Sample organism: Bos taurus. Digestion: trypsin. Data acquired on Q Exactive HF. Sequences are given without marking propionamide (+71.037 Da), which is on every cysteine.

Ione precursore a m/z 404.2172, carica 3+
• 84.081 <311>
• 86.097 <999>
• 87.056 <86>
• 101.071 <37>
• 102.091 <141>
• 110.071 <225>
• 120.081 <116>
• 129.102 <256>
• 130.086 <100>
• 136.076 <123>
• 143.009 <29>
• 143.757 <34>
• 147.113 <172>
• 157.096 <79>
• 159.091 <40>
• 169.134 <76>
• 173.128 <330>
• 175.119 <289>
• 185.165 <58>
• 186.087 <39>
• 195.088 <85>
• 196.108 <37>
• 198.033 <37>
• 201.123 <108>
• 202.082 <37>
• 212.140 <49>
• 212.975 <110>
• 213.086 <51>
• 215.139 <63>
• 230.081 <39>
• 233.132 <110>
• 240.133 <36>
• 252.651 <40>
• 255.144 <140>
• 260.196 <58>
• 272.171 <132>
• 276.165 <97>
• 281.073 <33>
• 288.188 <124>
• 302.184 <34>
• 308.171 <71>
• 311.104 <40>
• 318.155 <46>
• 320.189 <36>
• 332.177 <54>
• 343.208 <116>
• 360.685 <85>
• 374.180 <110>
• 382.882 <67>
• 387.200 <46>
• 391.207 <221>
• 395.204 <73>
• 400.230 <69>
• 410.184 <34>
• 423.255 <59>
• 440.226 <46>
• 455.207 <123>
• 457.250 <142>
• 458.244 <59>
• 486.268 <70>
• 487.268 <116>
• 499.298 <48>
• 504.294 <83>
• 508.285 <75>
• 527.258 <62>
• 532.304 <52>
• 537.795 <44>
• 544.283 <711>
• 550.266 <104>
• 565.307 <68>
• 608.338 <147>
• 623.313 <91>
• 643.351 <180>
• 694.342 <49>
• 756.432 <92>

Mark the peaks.
y(1) 175.119
y(2) 272.171
y(3) 343.208
y(4) 457.250
y(5) 544.283
y(6) 643.351
y(7) 756.432
y(10) 2+ 532.304
b(4) 455.207
y(2)-NH3 255.144
y(4)-NH3 440.226
y(5)-NH3 527.258
b(4)-CH4SO 391.207
b(5)-CH4SO 504.294
a(2) 233.132
precursor-CH4SO 3+ 382.882
int NA 186.087
int GH 195.088
int SN 202.082
int LGH 308.171
Imm-L/I 86.097
Imm-N 87.056
Imm-H 110.071

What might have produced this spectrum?
M[Oxidation]LGHLVSNAPR
Estimated probability: 99%

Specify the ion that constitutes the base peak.
For m/z 86.097, the assignment is Imm-L/I: the immonium ion of leucine or isoleucine.

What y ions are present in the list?
y1, y2, y3, y4, y5, y6, y7 and y10.

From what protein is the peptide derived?
Serine/threonine-protein kinase mTOR (MTOR, A0A3Q1MEZ6), residues 766 to 776.

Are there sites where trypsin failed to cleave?
There are none.